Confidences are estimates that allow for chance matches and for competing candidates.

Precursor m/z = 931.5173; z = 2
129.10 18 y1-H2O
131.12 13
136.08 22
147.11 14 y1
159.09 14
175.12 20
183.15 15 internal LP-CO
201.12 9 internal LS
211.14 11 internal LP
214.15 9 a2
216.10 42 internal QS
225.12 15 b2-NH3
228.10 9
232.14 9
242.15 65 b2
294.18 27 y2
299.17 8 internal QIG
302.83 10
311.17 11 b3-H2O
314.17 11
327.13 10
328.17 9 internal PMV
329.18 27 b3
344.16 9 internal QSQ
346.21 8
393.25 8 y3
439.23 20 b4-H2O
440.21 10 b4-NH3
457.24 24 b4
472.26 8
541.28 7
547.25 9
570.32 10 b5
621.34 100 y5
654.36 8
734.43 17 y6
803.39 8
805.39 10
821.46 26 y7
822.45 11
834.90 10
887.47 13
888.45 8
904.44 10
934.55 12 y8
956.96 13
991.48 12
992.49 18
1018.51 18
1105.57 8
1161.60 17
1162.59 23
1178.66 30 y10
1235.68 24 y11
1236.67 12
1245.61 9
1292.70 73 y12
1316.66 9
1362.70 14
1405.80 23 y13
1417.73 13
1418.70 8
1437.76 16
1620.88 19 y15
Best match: IQSQIGGPFLSLPMVFK [firm]
Molecular formula: C88H140N20O22S; Calculated mass: 1861.0172 Da; Matched intensity: 62%; Backbone bonds with an ion: 13 of 16; Residues the ladder does not order: I1-Q2, P8-F9, P13-M14

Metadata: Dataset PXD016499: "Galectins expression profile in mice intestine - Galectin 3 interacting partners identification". Origin (species): Mus musculus. The sample: strain: C57BL/6; material: jejunum enterocytes. Protein digestion was performed with trypsin. Fragment ions were generated by HCD.